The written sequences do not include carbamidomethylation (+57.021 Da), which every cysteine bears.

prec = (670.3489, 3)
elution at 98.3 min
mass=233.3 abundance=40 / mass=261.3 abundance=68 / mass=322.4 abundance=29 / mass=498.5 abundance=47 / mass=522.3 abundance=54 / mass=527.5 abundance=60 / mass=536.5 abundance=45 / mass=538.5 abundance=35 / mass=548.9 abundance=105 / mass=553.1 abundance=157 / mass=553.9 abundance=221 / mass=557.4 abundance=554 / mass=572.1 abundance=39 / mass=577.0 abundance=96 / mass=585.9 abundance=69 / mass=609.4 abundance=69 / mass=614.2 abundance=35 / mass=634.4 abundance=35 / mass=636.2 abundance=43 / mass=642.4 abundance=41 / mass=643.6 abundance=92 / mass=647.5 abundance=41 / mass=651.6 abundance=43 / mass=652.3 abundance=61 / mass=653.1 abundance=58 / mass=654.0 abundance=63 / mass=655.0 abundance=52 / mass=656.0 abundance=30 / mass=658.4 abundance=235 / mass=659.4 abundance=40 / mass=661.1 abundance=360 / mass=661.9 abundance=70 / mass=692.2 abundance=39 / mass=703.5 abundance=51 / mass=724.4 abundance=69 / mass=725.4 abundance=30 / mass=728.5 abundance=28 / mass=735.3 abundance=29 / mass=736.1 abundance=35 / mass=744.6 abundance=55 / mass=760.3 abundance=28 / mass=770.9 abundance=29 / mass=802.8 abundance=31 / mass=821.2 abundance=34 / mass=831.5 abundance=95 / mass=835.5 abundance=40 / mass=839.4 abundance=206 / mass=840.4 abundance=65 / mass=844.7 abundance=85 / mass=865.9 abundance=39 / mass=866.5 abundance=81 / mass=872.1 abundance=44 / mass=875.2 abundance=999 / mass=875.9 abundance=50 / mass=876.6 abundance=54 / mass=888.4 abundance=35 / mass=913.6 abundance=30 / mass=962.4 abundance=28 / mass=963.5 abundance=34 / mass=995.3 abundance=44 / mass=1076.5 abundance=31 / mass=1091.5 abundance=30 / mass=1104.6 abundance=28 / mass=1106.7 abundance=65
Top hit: FLSGGKIPLTGVDDSAEFR, very strong, 99%
Modifications: none
Chemical formula: C90H141N23O29
Theoretical neutral mass: 2008.0266 Da
Mass error: -0.8 ppm
Cleavages seen: 11 of 18
Protein's organism: Magallana gigas
Precursor neutral mass: 2008.025 Da
Annotation: {"y2": 322.4, "y4": 522.3, "y5": 609.4, "y6": 724.4, "y7": 839.4, "y9^2+": 498.5, "y10^2+": 548.9, "y12^2+": 654.0, "y16^2+": 831.5, "y17^2+": 875.2, "b2": 261.3, "b7": 703.5, "b9": 913.6, "b11^2+": 536.5, "b13^2+": 643.6, "b15^2+": 744.6, "b17^2+": 844.7, "b12-H2O^2+": 577.0, "a2": 233.3, "y6 13C": 725.4, "y7 13C": 840.4}

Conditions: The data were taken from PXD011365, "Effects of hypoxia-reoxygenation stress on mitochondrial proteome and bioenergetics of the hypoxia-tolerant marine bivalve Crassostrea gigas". Material from Magallana gigas was analysed. Experimental condition: material: gill mitochondria; extract: phosphoprotein-enriched mitochondrial proteins. The peptides result from digestion with trypsin. MS/MS fragmentation: CID. MS2 resolution: low (0.5 m/z tolerance).